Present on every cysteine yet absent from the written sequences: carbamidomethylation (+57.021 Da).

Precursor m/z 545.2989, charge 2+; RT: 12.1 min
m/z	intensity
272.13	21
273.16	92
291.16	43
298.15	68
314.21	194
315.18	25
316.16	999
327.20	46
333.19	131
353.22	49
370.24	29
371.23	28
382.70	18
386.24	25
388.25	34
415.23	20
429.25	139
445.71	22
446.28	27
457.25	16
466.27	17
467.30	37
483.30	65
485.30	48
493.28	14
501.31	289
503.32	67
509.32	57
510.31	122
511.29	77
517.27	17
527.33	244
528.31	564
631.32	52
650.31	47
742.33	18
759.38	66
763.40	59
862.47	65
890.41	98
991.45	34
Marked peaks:
273.16 → y3-18
862.47 → y10
763.40 → y9
650.31 → y8
327.20 → b3
291.16 → y3
First choice: NIVISGGTGSGK
P(correct): 0.90
Calculated mass: 1088.5826 Da
Error: +0.6 ppm
Explained intensity: 9%
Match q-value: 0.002
Precursor neutral mass: 1088.583 Da
Residues the ladder does not order: N1-I2, S5-G9, S10-K12

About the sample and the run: Material from Myxococcus xanthus was analysed. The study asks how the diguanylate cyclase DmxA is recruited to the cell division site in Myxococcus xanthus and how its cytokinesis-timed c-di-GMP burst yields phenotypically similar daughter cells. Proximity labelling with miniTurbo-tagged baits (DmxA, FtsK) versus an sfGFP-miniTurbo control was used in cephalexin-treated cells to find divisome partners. The sample: material: cells; treatment: biotin 100 µM and cephalexin 35 µg/ml; time: 4 h; medium: 1% CTT liquid medium; extract: streptavidin enrichment of biotinylated proteins, on-bead tryptic digest. The digesting enzyme was trypsin. The spectra come from Orbitrap Exploris 480, and fragmentation was by HCD.